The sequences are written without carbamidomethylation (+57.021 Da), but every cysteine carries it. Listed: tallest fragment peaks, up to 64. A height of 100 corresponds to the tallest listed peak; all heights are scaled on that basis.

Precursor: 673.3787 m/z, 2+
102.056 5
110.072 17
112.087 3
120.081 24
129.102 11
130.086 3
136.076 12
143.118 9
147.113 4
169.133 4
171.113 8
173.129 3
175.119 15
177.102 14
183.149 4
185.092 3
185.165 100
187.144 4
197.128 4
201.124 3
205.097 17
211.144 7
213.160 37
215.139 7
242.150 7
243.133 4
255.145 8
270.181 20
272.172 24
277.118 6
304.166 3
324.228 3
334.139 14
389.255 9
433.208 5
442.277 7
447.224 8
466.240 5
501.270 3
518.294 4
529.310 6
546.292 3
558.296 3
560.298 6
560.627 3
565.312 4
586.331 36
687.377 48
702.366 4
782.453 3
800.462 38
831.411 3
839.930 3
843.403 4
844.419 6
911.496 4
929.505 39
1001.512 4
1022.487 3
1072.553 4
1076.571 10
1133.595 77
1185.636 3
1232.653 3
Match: LVGFELTGSGIPR
ID confidence: confident, 99%
Also possible: nothing close
Share of listed intensity explained: 82% | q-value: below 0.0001 | Protein: Aminomethyltransferase (gcvT, Q1D7X4) | Precursor neutral mass: 1344.743 Da | Order not shown by the fragments: G10-I11
Annotation:
immonium E: 102.056
immonium R-NH3: 112.087
immonium F: 120.081
internal GI-CO: 143.118
internal GI: 171.113
y1+: 175.119
internal GF-CO: 177.102
internal IP-CO: 183.149
a2+: 185.165
internal LT-CO: 187.144
internal LT-H2O: 197.128
internal GF: 205.097
internal IP: 211.144
b2+: 213.160
internal LT: 215.139
internal EL: 243.133
y2-NH3+: 255.145
b3+: 270.181
y2+: 272.172
internal FE: 277.118
internal VGF: 304.166
internal GFE: 334.139
internal VGFE: 433.208
y4+: 442.277
internal GFEL: 447.224
a5+: 518.294
y5+: 529.310
b5+: 546.292
y11-H2O++: 558.296
y6+: 586.331
y7+: 687.377
y8-H2O+: 782.453
y8+: 800.462
y9-H2O+: 911.496
y9+: 929.505
y10+: 1076.571
y11+: 1133.595
y12+: 1232.653

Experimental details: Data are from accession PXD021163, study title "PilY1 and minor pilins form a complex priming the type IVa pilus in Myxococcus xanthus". Sample from Myxococcus xanthus DK 1622. Sample details: strain: DK1622 derivative. The enzyme used for digestion was trypsin. Data acquired on Q Exactive.